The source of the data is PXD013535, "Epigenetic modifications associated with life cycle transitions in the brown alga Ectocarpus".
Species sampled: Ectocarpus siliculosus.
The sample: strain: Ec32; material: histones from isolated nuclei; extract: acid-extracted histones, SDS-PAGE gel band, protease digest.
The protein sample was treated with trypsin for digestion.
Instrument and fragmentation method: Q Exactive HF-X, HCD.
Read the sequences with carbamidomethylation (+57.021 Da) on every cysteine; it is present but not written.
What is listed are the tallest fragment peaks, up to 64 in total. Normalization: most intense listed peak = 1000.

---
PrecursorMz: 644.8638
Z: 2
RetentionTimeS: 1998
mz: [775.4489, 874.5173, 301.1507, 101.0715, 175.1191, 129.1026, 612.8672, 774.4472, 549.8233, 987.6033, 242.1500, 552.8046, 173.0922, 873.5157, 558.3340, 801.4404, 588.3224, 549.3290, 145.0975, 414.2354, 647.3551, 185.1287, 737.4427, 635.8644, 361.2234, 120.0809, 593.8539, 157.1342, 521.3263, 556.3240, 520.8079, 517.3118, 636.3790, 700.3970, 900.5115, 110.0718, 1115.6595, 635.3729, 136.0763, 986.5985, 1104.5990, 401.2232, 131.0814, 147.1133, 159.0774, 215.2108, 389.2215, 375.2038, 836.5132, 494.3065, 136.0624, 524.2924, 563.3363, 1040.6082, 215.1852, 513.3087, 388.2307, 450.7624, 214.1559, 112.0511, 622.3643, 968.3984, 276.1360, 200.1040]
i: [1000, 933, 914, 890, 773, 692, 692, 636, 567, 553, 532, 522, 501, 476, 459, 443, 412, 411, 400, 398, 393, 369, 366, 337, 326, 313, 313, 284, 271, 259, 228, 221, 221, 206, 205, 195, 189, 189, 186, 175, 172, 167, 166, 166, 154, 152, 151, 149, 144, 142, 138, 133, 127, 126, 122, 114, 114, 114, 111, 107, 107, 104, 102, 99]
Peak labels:
110.07  imm(H)
120.08  imm(F)
157.13  a2
175.12  y1
185.13  b2
214.16  a3
242.15  b3
276.14  int. AGF
361.22  a4
375.20  int. AGFV
389.22  b4
401.22  y6^2
450.76  y7^2
520.81  y9-CH4SO^2
524.29  y8^2
552.80  y9^2
556.32  y10-CH4SO^2
563.34  y4
588.32  y10^2
612.87  precursor-CH4SO^2
635.86  precursor-H2O^2
700.40  y5
737.44  y6-CH4SO
801.44  y6
836.51  y7-CH4SO
900.51  y7
1040.61  y9-CH4SO
1104.60  y9
Rank 1: IAGFVTHLM[+15.9949]KR
Assignment confidence: high, 99%
Mods: oxidation on M9; Precursor error: +0.7 ppm; Share of listed intensity explained: 39%; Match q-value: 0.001; Organism: Ectocarpus siliculosus; Measured neutral mass: 1287.713 Da; Residues the ladder does not order: L8-K10
Probable co-eluting peptide: TAQLVKETLQR (2+), giving b2 173.09, b3 301.15, b4 414.24, y4 517.31, y6 774.45, y7 873.52, y8 986.60